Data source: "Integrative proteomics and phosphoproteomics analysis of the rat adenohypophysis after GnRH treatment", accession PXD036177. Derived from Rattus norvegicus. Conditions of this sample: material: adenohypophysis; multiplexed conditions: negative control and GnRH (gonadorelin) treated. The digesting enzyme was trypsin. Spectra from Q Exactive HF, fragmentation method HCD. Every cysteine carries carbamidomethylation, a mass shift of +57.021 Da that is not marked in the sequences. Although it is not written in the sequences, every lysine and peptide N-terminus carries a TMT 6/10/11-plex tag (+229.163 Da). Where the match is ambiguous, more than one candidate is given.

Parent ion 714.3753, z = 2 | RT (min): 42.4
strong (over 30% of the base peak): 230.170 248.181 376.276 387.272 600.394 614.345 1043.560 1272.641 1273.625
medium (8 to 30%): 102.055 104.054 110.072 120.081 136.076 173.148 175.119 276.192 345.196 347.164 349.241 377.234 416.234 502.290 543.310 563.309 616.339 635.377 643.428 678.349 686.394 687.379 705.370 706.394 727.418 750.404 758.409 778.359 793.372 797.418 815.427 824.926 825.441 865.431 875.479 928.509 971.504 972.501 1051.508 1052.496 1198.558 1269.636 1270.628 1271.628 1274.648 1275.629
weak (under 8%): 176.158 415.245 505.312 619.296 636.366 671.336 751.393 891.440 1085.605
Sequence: FWDDCVK (prob. 99%)
Modified residues: only the fixed ones
Formula: C60[13C]8H100N12[15N]2O17S
Monoisotopic mass: 1426.7321 Da
Intensity explained: 28%
Backbone bonds with an ion: 5 of 6
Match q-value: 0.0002
Source protein: Long-chain fatty acid transport protein 1 (Slc27a1, P97849)
Marked peaks:
120.081 immonium F
230.170 tag ion
349.241 a(1)
376.276 y(1)
377.234 b(1)
635.377 y(3)
678.349 b(3)
705.370 p-18^2
750.404 y(4)
793.372 b(4)
865.431 y(5)
1051.508 y(6)